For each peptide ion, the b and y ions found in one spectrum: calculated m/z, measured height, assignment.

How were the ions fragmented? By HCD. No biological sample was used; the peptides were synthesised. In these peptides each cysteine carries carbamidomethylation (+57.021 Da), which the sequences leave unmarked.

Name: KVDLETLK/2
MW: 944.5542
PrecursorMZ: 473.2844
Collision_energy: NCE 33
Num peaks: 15
147.113 60 y1
228.171 7 b2
260.197 26 y2
343.198 8 b3
361.245 35 y3
400.232 16 b7++
409.237 1 y7++
456.282 3 b4
490.287 13 y4
585.324 9 b5
603.371 31 y5
686.372 12 b6
718.398 100 y6
799.456 9 b7
817.467 95 y7

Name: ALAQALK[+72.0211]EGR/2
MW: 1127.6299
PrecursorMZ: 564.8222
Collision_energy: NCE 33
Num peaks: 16
175.119 6 y1
185.128 56 b2
232.140 17 y2
256.166 12 b3
337.695 4 y5++
361.183 19 y3
373.214 1 y6++
384.224 8 b4
437.243 3 y7++
472.762 2 y8++
561.299 40 y4
674.383 55 y5
745.420 100 y6
873.479 47 y7
944.516 80 y8
1057.600 1 y9

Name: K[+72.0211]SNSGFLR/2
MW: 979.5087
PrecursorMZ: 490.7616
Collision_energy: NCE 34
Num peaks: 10
175.119 60 y1
288.155 14 b2
288.203 17 y2
402.198 3 b3
435.271 5 y3
489.230 3 b4
492.293 15 y4
579.325 25 y5
693.368 69 y6
780.400 100 y7

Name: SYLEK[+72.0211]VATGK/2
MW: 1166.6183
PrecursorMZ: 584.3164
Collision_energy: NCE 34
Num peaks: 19
147.113 30 y1
204.134 23 y2
251.103 79 b2
305.182 43 y3
338.205 4 y6++
364.187 12 b3
376.219 58 y4
402.727 1 y7++
459.269 13 y8++
475.287 45 y5
493.229 3 b4
511.264 1 b9++
675.404 59 y6
693.345 2 b5
804.446 88 y7
917.530 100 y8
964.499 10 b8
1021.520 29 b9
1080.594 1 y9